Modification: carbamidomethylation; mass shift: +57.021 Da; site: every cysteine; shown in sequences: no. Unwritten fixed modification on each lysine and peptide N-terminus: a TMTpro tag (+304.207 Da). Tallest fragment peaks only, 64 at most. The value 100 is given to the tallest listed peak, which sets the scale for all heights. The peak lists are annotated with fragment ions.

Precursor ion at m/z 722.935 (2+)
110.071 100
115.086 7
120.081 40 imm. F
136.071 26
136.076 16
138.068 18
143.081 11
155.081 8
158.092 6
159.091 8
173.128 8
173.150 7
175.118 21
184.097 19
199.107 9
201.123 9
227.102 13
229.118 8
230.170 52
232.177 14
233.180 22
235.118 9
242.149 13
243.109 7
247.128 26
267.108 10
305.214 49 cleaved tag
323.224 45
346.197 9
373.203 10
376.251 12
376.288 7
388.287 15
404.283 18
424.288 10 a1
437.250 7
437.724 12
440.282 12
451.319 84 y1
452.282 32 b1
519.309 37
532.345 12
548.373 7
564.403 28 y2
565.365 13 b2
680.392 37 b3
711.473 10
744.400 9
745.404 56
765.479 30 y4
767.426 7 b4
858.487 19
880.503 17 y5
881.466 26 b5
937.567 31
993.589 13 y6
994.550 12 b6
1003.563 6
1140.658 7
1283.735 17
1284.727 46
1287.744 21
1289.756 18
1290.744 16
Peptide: FLDSNIK [0.99]
Modifications: only the fixed ones | Theoretical neutral mass: 1443.8583 Da | Source protein: Apolipoprotein B-100 (APOB, P04114) | Location: 1430-1436 | Order taken from the database: none

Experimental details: Sample from Homo sapiens. The sample was digested using trypsin. Instrument: Orbitrap Exploris 480 (fragmentation by HCD).